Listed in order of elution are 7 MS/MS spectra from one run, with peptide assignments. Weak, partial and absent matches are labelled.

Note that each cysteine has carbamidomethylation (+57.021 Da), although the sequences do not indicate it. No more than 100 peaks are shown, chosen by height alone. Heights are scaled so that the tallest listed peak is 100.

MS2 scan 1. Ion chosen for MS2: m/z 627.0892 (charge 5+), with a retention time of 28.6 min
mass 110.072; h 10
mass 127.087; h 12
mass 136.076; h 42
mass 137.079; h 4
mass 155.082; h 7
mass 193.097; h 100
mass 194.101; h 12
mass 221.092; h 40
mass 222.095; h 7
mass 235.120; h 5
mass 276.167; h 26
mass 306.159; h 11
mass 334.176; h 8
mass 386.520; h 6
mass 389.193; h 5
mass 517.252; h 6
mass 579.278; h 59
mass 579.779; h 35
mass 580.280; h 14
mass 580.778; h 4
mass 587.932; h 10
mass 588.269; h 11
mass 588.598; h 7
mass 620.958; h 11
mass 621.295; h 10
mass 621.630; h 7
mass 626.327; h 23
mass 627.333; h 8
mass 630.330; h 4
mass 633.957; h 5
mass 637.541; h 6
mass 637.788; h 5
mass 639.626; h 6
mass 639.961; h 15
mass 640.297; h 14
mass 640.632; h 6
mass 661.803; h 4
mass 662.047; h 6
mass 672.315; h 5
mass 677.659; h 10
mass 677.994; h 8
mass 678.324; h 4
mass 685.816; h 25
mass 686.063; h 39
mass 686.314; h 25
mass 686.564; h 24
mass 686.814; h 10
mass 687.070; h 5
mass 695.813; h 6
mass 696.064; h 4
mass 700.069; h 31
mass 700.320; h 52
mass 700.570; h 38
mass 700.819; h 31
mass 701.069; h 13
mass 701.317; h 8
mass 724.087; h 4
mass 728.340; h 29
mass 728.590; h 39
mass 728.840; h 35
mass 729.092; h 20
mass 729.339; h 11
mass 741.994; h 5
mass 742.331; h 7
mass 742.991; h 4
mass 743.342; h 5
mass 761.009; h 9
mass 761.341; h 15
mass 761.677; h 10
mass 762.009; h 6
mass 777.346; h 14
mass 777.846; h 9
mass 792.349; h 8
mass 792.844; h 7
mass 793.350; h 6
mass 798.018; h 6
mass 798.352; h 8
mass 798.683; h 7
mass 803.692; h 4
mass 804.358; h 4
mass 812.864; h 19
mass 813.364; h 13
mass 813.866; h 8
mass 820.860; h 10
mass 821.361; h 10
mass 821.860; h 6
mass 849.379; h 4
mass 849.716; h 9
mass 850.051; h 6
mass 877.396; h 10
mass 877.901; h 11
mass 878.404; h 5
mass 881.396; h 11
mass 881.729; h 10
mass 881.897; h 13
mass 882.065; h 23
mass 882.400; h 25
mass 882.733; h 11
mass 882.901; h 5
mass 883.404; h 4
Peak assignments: y2 +MR = 306.159; y10++ = 579.278; y10+++ = 386.520; y14++ = 777.346; y15++ +A = 812.864; y16++ +H = 881.396; y16+++ = 587.932; y20+++ = 741.994; y21+++ +G = 761.009; y22+++ +Q = 803.692; y23+++ +H = 849.379; b2 +GY = 221.092; b3 +L = 334.176; a2 = 193.097; int. GPPH = 389.193; int. PPHQG = 517.252; immonium H = 110.072; immonium Y = 136.076; immonium Y isotope = 137.079; a2 isotope = 194.101; b2 isotope = 222.095; y10++ isotope = 579.779; y10++ 2nd isotope = 580.280; y10++ 3rd isotope = 580.778; y16+++ isotope = 588.269; y16+++ 2nd isotope = 588.598; y20+++ isotope = 742.331; y21+++ isotope = 761.341; y21+++ 2nd isotope = 761.677; y21+++ 3rd isotope = 762.009; y14++ isotope = 777.846; y15++ isotope = 813.364; y15++ 2nd isotope = 813.866; y23+++ isotope = 849.716; y23+++ 2nd isotope = 850.051; y16++ isotope = 881.897; y16++ 2nd isotope = 882.400; y16++ 3rd isotope = 882.901
Sequence: GYLGPPHQGPPMHHASGHDTRGPSSHEMR via the M+1 peak (55%) / GYLGPPHQ[Deamidated]GPPMHHASGHDTRGPSSHEMR (35%)
Either deamidation, or the instrument picked a heavier isotope.
Species: Homo sapiens

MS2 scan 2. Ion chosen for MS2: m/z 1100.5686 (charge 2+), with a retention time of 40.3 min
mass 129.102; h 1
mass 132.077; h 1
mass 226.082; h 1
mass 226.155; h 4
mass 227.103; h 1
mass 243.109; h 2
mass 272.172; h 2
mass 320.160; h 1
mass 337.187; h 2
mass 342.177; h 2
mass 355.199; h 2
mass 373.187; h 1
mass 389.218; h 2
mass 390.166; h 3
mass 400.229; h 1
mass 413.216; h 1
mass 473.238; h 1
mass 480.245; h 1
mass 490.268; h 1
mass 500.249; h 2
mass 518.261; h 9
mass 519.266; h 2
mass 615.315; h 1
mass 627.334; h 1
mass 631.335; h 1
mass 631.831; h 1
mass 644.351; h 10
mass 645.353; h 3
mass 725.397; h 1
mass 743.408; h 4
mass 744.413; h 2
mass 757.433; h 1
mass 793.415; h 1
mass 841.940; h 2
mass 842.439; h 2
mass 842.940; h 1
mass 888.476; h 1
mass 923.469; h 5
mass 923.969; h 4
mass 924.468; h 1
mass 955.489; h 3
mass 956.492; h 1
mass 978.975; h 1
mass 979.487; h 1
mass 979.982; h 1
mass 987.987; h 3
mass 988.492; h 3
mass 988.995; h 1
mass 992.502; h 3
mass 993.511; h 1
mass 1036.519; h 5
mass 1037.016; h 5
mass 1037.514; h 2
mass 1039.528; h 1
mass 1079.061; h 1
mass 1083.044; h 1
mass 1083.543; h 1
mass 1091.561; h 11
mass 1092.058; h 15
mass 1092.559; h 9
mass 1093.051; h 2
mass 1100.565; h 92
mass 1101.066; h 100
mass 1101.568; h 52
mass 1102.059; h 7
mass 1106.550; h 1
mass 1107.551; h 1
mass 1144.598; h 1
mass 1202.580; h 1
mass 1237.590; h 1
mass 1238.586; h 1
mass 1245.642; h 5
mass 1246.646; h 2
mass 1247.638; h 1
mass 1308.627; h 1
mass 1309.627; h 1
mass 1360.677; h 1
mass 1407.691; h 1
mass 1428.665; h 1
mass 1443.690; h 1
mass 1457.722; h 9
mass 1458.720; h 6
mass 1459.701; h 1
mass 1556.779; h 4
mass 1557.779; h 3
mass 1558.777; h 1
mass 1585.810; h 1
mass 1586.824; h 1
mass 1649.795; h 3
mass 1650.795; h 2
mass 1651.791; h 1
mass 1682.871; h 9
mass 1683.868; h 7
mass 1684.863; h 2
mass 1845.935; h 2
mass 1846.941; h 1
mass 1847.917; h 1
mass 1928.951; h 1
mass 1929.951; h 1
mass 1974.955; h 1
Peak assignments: y2 +PR = 272.172; y3 +Q = 400.229; y5 +PF = 644.351; y6 +I = 757.433; y7 +M = 888.476; y9 +QQ = 1144.598; y10 +T = 1245.642; y11 +D = 1360.677; y12 +P = 1457.722; y13 +K = 1585.810; y13++ = 793.415; y14 +P = 1682.871; y14++ = 841.940; y15 +Y = 1845.935; y15++ = 923.469; y16++ +E = 987.987; y17++ +P = 1036.519; b2 +KP = 226.155; b3 +E = 355.199; b4 +Y = 518.261; b5 +P = 615.315; b6 +K = 743.408; b8 +PD = 955.489; b12 = 1443.690; b13 +I = 1556.779; b16 +PFQ = 1928.951; y16-NH3++ = 979.487; b3-H2O = 337.187; b4-H2O = 500.249; b6-H2O = 725.397; a4 = 490.268; precursor-H2O++ = 1091.561; precursor++ = 1100.565; int. PE = 227.103; int. PFQ = 373.187; int. YPK = 389.218; int. PEY = 390.166; b4 isotope = 519.266; y5 isotope = 645.353; b6 isotope = 744.413; y14++ isotope = 842.439; y14++ 2nd isotope = 842.940; y15++ isotope = 923.969; y15++ 2nd isotope = 924.468; b8 isotope = 956.492; y16-NH3++ isotope = 979.982; y16++ isotope = 988.492; y16++ 2nd isotope = 988.995; y17++ isotope = 1037.016; y17++ 2nd isotope = 1037.514; precursor-H2O++ isotope = 1092.058; precursor-H2O++ 2nd isotope = 1092.559; precursor-H2O++ 3rd isotope = 1093.051; precursor++ isotope = 1101.066; precursor++ 2nd isotope = 1101.568; y10 isotope = 1246.646; y12 isotope = 1458.720; b13 isotope = 1557.779; b13 2nd isotope = 1558.777; y13 isotope = 1586.824; y14 isotope = 1683.868; y14 2nd isotope = 1684.863; y15 isotope = 1846.941; b16 isotope = 1929.951
Sequence: KPEYPKPDTQQMIPFQPR (99%)
Bond coverage: 14 of 17; Species: Homo sapiens

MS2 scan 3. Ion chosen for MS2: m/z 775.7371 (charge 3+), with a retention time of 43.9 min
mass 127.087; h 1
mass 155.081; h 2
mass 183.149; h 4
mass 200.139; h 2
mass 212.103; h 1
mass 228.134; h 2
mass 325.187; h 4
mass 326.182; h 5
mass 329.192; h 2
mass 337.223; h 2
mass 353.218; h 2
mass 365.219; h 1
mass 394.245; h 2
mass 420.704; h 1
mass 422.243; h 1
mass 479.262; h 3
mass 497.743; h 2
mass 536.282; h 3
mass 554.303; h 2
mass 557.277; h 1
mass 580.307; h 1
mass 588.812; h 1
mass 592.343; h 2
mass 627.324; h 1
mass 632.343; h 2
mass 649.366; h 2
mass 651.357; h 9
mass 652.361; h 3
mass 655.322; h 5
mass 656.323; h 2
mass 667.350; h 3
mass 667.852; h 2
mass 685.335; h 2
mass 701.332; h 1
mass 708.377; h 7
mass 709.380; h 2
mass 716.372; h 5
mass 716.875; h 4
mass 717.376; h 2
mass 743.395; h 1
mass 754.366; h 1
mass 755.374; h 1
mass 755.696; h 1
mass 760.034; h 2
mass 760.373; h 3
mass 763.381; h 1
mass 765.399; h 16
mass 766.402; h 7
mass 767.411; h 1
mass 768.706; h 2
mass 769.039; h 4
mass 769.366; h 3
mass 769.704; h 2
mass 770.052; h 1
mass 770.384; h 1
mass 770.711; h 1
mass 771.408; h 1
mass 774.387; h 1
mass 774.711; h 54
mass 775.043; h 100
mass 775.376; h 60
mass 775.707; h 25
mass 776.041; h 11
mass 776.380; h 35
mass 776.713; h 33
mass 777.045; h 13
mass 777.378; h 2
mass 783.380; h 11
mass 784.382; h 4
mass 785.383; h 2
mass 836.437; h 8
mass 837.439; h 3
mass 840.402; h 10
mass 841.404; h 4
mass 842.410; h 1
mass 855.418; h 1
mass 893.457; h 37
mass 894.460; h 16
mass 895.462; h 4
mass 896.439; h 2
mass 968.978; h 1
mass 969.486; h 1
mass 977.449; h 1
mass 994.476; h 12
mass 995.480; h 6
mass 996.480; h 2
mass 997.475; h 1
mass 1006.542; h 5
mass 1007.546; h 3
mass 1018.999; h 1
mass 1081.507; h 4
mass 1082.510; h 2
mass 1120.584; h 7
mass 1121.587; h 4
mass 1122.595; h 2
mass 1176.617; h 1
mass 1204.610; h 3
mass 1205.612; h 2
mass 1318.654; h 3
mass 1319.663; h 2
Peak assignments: y3 +GPR = 329.192; y5 +PQ = 554.303; y6 +P = 651.357; y6++ = 326.182; y7 +G = 708.377; y8 +G = 765.399; y9 +A = 836.437; y10 +G = 893.457; y11 +I = 1006.542; y12 +N = 1120.584; y17++ = 771.408; b11-H2O = 977.449; int. GP-CO = 127.087; int. GP = 155.081; int. IN-CO = 200.139; int. GPG = 212.103; int. IN = 228.134; int. PIN = 325.187; int. PGPI = 365.219; int. PGPIN = 479.262; int. PMTGGI = 557.277; int. PGPINI = 592.343; y6 isotope = 652.361; y7 isotope = 709.380; y8 isotope = 766.402; y8 2nd isotope = 767.411; y9 isotope = 837.439; y10 isotope = 894.460; y10 2nd isotope = 895.462; y11 isotope = 1007.546; y12 isotope = 1121.587; y12 2nd isotope = 1122.595
Sequence: [Acetyl]-GPMTGGIQGPGPINIGAGGPPQGPR (90%)
Bond coverage: 10 of 24; Species: Homo sapiens

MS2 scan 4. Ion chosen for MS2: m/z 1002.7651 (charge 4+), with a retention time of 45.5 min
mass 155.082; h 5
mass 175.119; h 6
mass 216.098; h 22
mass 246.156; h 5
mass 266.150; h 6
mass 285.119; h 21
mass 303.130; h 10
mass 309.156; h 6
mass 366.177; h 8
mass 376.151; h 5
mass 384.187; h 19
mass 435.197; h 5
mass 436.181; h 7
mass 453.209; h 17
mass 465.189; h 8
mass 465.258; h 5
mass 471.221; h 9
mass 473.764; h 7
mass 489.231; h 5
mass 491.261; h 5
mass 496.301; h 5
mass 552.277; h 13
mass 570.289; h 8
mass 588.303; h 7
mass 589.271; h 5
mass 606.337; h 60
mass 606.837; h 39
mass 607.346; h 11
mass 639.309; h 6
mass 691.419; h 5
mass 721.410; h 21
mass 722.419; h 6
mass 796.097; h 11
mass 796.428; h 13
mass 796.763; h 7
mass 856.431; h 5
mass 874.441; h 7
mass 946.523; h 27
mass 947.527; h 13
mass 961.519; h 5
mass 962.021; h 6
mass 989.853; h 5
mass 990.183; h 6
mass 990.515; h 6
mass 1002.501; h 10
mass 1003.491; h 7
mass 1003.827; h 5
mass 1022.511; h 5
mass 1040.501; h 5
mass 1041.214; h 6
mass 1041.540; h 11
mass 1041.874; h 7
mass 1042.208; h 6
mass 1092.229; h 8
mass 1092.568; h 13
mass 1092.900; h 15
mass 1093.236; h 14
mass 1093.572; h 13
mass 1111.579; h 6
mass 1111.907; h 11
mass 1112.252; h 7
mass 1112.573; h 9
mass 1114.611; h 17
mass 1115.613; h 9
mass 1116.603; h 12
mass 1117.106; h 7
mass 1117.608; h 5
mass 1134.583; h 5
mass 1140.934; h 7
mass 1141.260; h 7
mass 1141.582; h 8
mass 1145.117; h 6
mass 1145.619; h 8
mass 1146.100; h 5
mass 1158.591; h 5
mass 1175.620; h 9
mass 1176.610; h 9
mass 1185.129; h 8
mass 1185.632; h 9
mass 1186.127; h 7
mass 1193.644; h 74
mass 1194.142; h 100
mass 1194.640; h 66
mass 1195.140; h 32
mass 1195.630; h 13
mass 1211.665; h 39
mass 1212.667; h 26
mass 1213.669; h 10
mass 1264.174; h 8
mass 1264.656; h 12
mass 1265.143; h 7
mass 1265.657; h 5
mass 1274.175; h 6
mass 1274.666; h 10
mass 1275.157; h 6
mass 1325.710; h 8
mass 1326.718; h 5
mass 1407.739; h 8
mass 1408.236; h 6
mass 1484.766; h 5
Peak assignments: y1 +R = 175.119; y2 +A = 246.156; y4 +HL = 496.301; y6 +PQ = 721.410; y8 +PQ = 946.523; y8++ = 473.764; y10 +PA = 1114.611; y11 +P = 1211.665; y11++ = 606.337; y12 +N = 1325.710; y17++ = 961.519; y20++ +PNV = 1116.603; y21++ +G = 1145.117; y22++ +P = 1193.644; y22+++ = 796.097; y28+++ = 989.853; y38+++ = 1264.656; b2 +SQ = 216.098; b3 +S = 303.130; b5 +VS = 489.231; b6 +V = 588.303; b12 = 1040.501; y22-NH3++ = 1185.129; y23-NH3++ = 1265.143; b3-H2O = 285.119; b4-H2O = 384.187; b5-H2O = 471.221; b6-H2O = 570.289; int. GP = 155.082; int. PPA = 266.150; int. NPP = 309.156; int. PGPN = 366.177; int. PPAPQ = 491.261; y11++ isotope = 606.837; y6 isotope = 722.419; y22+++ isotope = 796.428; y22+++ 2nd isotope = 796.763; y8 isotope = 947.527; y17++ isotope = 962.021; y28+++ isotope = 990.183; y28+++ 2nd isotope = 990.515; y10 isotope = 1115.613; y20++ isotope = 1117.106; y20++ 2nd isotope = 1117.608; y21++ isotope = 1145.619; y22-NH3++ isotope = 1185.632; y22-NH3++ 2nd isotope = 1186.127; y22++ isotope = 1194.142; y22++ 2nd isotope = 1194.640; y22++ 3rd isotope = 1195.140; y11 isotope = 1212.667; y11 2nd isotope = 1213.669; y12 isotope = 1326.718
Sequence: SQSVSVSGPGPGPGPGLCPGPNVLLNQQNPPAPQPQHLAR via the M+1 peak (90%)
Bond coverage: 17 of 39; Species: Homo sapiens

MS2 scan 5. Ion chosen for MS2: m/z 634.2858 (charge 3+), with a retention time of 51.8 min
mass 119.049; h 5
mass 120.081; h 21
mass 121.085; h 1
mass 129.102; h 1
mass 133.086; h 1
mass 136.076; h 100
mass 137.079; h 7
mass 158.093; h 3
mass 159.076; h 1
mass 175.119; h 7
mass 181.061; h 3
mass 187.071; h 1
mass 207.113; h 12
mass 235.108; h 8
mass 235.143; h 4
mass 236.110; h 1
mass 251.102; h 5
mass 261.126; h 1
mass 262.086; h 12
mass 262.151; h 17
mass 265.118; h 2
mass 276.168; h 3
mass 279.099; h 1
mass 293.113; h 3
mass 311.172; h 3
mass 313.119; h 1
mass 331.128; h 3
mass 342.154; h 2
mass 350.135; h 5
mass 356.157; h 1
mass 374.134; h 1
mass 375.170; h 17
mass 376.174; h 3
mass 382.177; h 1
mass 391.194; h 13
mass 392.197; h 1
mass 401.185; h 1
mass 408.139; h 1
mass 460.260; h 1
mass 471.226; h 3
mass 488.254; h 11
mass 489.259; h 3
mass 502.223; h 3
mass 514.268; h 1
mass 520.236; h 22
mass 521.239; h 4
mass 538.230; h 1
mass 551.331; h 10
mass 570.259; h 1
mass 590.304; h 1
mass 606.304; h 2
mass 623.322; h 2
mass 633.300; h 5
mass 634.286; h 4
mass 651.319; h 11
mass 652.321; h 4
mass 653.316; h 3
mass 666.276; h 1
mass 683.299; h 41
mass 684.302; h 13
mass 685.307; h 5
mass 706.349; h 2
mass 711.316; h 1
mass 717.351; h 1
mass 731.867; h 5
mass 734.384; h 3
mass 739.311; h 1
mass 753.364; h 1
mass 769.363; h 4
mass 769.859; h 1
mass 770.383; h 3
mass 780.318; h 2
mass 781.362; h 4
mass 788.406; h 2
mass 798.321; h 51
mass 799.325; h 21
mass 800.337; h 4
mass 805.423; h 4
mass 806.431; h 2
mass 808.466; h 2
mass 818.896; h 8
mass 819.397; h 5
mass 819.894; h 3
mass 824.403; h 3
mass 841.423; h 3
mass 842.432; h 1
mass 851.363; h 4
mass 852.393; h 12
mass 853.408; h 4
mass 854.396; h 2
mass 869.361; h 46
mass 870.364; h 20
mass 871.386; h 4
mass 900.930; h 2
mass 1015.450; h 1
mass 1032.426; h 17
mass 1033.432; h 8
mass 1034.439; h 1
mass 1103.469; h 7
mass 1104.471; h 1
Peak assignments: y1 +R = 175.119; y2 +S = 262.151; y3 +E = 391.194; y4 +E = 520.236; y5 +Y = 683.299; y5++ = 342.154; y6 +D = 798.321; y7 +A = 869.361; y8 +Y = 1032.426; y9 +A = 1103.469; b2 +NM[Oxidation] = 262.086; b3 +L = 375.170; b4 +L = 488.254; b5 +Y = 651.319; y1-NH3 = 158.093; y4-H2O = 502.223; y5-NH3 = 666.276; y6-H2O = 780.318; b3-CH4SO = 311.172; b4-NH3 = 471.226; b6-CH4SO = 734.384; b6-NH3 = 781.362; b7-CH4SO = 805.423; b7-NH3 = 852.393; a4 = 460.260; a5 = 623.322; precursor+++ = 634.286; int. AD-CO = 159.076; int. AD = 187.071; int. AY-CO = 207.113; int. AY = 235.108; int. DY-CO = 251.102; int. M[Oxidation]L = 261.126; int. YE-CO = 265.118; int. DY = 279.099; int. YE = 293.113; int. YAD = 350.135; int. YFA = 382.177; int. DYE = 408.139; immonium F = 120.081; immonium Y = 136.076; immonium F isotope = 121.085; immonium Y isotope = 137.079; int. AY isotope = 236.110; b3 isotope = 376.174; y3 isotope = 392.197; b4 isotope = 489.259; y4 isotope = 521.239; b5 isotope = 652.321; y5 isotope = 684.302; y5 2nd isotope = 685.307; y6 isotope = 799.325; b7-CH4SO isotope = 806.431; y7 isotope = 870.364; y8 isotope = 1033.432; y8 2nd isotope = 1034.439; y9 isotope = 1104.471
Sequence: NM[Oxidation]LLYFAYADYEESR (99%)
Bond coverage: 13 of 14; Species: Homo sapiens

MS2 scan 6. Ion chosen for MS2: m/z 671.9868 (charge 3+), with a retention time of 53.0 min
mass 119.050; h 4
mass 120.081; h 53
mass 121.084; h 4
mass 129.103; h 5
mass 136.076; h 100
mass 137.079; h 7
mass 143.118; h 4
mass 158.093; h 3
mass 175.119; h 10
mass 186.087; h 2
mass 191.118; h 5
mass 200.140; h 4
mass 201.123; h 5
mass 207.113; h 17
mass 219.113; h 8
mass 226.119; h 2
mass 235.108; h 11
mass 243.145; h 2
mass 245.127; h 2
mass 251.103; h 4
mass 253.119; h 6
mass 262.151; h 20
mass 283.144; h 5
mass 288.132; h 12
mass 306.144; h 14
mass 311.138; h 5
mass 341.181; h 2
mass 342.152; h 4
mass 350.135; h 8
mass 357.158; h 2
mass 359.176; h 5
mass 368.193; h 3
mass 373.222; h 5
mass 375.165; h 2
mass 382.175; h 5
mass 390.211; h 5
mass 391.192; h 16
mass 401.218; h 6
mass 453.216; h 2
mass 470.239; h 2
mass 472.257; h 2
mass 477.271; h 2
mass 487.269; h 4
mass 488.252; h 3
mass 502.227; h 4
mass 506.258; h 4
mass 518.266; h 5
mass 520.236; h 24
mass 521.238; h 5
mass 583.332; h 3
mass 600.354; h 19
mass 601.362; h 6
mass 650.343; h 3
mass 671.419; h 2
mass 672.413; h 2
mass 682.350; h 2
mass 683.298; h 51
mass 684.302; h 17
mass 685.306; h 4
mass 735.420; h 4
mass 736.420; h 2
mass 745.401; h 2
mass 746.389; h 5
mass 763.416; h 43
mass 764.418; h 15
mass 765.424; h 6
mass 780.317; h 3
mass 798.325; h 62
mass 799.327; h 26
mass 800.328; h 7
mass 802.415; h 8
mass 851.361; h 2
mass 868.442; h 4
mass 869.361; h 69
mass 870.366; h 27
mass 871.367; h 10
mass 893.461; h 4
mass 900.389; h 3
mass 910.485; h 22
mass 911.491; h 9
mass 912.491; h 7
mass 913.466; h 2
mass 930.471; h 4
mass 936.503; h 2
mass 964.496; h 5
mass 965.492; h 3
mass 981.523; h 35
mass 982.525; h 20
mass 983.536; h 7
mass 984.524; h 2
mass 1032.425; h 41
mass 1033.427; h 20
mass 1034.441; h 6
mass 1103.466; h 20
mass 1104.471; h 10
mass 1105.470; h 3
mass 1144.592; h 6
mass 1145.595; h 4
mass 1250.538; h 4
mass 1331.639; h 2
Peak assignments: y1 +R = 175.119; y2 +S = 262.151; y3 +E = 391.192; y4 +E = 520.236; y5 +Y = 683.298; y5++ = 342.152; y6 +D = 798.325; y7 +A = 869.361; y8 +Y = 1032.425; y9 +A = 1103.466; y10 +F = 1250.538; b2 +KN = 243.145; b4 +ML = 487.269; b5 +L = 600.354; b6 +Y = 763.416; b7 +F = 910.485; b8 +A = 981.523; b9 +Y = 1144.592; y1-NH3 = 158.093; y2-NH3 = 245.127; y4-H2O = 502.227; y6-H2O = 780.317; y7-H2O = 851.361; b2-NH3 = 226.119; b3-NH3 = 357.158; b4-NH3 = 470.239; b5-NH3 = 583.332; b6-H2O = 745.401; b6-NH3 = 746.389; b7-NH3 = 893.461; b8-NH3 = 964.496; a6 = 735.420; int. FA-CO = 191.118; int. AY-CO = 207.113; int. FA = 219.113; int. AY = 235.108; int. YF-CO = 283.144; int. AYA = 306.144; int. YF = 311.138; int. YAD = 350.135; int. NML = 359.176; int. YFA = 382.175; int. FAYA = 453.216; int. NMLL = 472.257; immonium F = 120.081; immonium Y = 136.076; immonium F isotope = 121.084; immonium Y isotope = 137.079; y4 isotope = 521.238; b5 isotope = 601.362; y5 isotope = 684.302; y5 2nd isotope = 685.306; a6 isotope = 736.420; b6 isotope = 764.418; b6 2nd isotope = 765.424; y6 isotope = 799.327; y6 2nd isotope = 800.328; y7 isotope = 870.366; y7 2nd isotope = 871.367; b7 isotope = 911.491; b7 2nd isotope = 912.491; b8-NH3 isotope = 965.492; b8 isotope = 982.525; b8 2nd isotope = 983.536; y8 isotope = 1033.427; y9 isotope = 1104.471; y9 2nd isotope = 1105.470; b9 isotope = 1145.595
Sequence: KNMLLYFAYADYEESR via the M+1 peak (90%)
Bond coverage: 13 of 15; Species: Homo sapiens

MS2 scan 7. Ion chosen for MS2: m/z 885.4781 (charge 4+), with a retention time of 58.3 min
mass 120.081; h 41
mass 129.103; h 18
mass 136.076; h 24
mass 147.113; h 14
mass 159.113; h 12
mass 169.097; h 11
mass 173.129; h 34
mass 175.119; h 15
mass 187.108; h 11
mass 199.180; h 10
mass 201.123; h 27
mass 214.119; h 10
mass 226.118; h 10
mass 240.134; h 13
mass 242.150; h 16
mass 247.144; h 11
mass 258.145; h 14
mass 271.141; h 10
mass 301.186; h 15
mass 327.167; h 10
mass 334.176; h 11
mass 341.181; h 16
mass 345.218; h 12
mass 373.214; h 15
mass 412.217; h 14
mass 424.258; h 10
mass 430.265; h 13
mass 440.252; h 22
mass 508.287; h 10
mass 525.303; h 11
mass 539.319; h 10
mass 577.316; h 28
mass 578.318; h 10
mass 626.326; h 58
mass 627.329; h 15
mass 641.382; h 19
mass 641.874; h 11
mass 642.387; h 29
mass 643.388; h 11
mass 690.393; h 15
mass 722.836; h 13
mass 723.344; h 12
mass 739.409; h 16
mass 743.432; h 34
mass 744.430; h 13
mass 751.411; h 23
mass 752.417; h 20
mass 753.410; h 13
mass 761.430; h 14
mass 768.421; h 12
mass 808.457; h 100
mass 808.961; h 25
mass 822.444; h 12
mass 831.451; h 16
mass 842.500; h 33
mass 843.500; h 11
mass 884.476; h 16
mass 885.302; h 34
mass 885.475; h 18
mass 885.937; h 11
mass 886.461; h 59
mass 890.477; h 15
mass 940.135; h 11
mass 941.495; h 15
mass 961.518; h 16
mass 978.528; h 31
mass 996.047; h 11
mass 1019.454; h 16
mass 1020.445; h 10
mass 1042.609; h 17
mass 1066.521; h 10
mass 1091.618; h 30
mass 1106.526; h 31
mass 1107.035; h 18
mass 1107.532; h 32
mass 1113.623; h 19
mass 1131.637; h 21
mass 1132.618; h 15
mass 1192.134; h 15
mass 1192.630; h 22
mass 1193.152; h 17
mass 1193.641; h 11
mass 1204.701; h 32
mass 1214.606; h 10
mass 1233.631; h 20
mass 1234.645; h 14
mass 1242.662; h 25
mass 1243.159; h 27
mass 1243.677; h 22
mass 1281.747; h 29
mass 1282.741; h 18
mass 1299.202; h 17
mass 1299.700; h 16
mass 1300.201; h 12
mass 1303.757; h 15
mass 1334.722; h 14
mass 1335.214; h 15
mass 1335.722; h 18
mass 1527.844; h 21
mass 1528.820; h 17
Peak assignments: y1 +R = 175.119; y5 = 577.316; y6 +L = 690.393; y7 +A = 761.430; y8 +E = 890.477; y9 +A = 961.518; y11 +GL = 1131.637; y14 +PWI = 1527.844; y18++ = 996.047; y22++ = 1192.134; y24++ +LT = 1299.202; y25++ +A = 1334.722; b2 +SL = 201.123; b10 = 941.495; b13 +LTS = 1242.662; y7-H2O = 743.432; y11-H2O = 1113.623; y23-H2O++ = 1233.631; b4-H2O = 341.181; b5-H2O = 440.252; b6-H2O = 539.319; a2 = 173.129; int. TGV-H2O = 240.134; int. GLA = 242.150; int. TGV = 258.145; int. AQA = 271.141; immonium F = 120.081; y5 isotope = 578.318; y7-H2O isotope = 744.430; y22++ isotope = 1192.630; y24++ isotope = 1299.700; y24++ 2nd isotope = 1300.201; y25++ isotope = 1335.214; y25++ 2nd isotope = 1335.722
Sequence: SLTGVVNAQALTSAFSPHTKPWIGLAEALGTLMR via the M+1 peak (60%) / SLTGVVN[Deamidated]AQALTSAFSPHTKPWIGLAEALGTLMR (20%) / SLTGVVNAQ[Deamidated]ALTSAFSPHTKPWIGLAEALGTLMR (10%)
Species: Homo sapiens

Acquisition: Derived from Homo sapiens. Digestion enzyme: trypsin. The peptide ions were fragmented by HCD.